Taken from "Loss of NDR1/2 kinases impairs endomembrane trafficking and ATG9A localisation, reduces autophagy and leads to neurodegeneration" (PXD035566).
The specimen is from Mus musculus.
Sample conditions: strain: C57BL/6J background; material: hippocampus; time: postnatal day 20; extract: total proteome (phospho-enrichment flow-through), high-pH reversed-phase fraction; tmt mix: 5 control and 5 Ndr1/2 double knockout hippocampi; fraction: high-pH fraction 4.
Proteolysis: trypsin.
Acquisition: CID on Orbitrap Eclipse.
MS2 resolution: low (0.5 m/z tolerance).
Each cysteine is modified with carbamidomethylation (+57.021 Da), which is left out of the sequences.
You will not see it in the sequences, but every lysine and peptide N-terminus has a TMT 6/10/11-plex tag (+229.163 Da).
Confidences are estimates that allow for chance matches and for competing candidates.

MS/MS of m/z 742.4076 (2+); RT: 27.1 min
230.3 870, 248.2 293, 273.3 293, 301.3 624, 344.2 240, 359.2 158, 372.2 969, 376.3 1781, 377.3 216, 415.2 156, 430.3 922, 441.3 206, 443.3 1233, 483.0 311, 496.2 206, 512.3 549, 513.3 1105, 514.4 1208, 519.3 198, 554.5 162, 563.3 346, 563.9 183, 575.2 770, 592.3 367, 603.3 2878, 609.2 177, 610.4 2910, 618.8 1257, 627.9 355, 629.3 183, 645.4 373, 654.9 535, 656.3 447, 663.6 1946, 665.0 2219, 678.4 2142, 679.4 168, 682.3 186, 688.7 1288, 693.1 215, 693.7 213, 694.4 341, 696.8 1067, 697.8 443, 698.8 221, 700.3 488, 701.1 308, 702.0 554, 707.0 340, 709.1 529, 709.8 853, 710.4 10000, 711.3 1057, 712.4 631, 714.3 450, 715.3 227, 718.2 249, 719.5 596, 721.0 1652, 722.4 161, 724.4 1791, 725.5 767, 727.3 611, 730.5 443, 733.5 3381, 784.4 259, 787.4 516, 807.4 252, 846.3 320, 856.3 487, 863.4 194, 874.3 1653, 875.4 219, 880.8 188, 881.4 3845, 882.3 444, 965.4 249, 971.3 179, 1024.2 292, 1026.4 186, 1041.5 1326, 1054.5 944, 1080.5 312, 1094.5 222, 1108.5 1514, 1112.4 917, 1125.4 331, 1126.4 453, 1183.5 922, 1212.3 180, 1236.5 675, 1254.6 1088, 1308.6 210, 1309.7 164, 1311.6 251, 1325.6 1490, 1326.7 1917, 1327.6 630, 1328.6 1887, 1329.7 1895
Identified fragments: 376.3 -> y1, 513.3 -> y2, 610.4 -> y3, 784.4 -> y5, 881.4 -> y6, 441.3 -> y6^2, 1041.5 -> y7, 1112.4 -> y8, 1183.5 -> y9, 301.3 -> b1, 372.2 -> b2, 443.3 -> b3, 603.3 -> b4, 700.3 -> b5, 787.4 -> b6, 874.3 -> b7, 1108.5 -> b9, 496.2 -> y2-17, 1094.5 -> y8-18, 682.3 -> b5-18, 273.3 -> a1, 344.2 -> a2, 733.5 -> precursor-18^2, 377.3 -> y1 13C, 875.4 -> b7 13C, 882.3 -> y6 13C
Rank 1: AAACPSSPHK (very high)
Modifications: only the fixed ones
Chemical formula: C58[13C]8H108N16[15N]2O18S
Mass error: -0.8 ppm
Cleavages seen: 9 of 9
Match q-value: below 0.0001
Protein match: SLIT-ROBO Rho GTPase-activating protein 3 (Srgap3, Q812A2)
Species: Mus musculus
Neutral mass: 1482.801 Da
Residues whose order the peaks leave open: none